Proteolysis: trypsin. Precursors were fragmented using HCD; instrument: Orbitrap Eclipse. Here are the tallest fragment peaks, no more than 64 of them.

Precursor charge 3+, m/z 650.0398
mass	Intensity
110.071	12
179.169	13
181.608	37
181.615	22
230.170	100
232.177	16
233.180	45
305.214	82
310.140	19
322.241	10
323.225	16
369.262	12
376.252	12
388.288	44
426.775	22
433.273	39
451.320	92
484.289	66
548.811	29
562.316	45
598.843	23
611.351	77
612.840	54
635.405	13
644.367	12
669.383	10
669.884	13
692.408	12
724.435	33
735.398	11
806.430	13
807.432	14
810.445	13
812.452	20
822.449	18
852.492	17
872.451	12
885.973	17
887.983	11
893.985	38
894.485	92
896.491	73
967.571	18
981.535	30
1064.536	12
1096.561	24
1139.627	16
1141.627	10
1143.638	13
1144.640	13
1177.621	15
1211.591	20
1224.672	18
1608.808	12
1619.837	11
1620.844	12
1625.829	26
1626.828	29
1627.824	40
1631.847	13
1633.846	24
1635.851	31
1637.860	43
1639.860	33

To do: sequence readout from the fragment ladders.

The neutral mass is 1947.098 Da for the 3+ precursor at m/z 650.0398.

The y-ion series, read from the C-terminus, with a start of 19.018 (water plus a proton):
y1 451.320: +432.302 = K(+304.21)
y2 611.351: +160.031 = C(+57.02)
y3 724.435: +113.084 = L/I
y4 852.492: +128.057 = Q
y5 981.535: +129.043 = E
y6 1096.561: +115.026 = D
y7 1211.591: +115.030 = D
From the final y ion to the whole peptide (MH+): 736.51 = K(+304.21) with the terminal +304.21

Here is the b series, read from the N-terminus and starting from a proton (1.007):
b? 967.571: +966.564 = an open gap
b? 1224.672: +257.101 = a gap that may be A + W, or C(+57.02) + P, or E + Q (this step gives no order)
Remaining mass between the last b ion and MH+ - H2O: 705.42 = an open gap

The spectrum matches [TMTpro]-K[TMTpro]DDEQLC[Carbamidomethyl]K[TMTpro], whose calculated mass is 1947.092 Da. Telling L from I takes more than these masses.

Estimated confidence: 0.99
Identified fragments:
* 451.320 = y1+
* 611.351 = y2+
* 724.435 = y3+
* 852.492 = y4+
* 981.535 = y5+
* 1096.561 = y6+
* 1211.591 = y7+
* 369.262 = b1++
* 426.775 = b2++
* 967.571 = b3+
* 484.289 = b3++
* 548.811 = b4++
* 1224.672 = b5+
* 612.840 = b5++
* 669.383 = b6++
* 644.367 = p-NH3+++
* 305.214 = cleaved tag
* 669.884 = b6++ isotope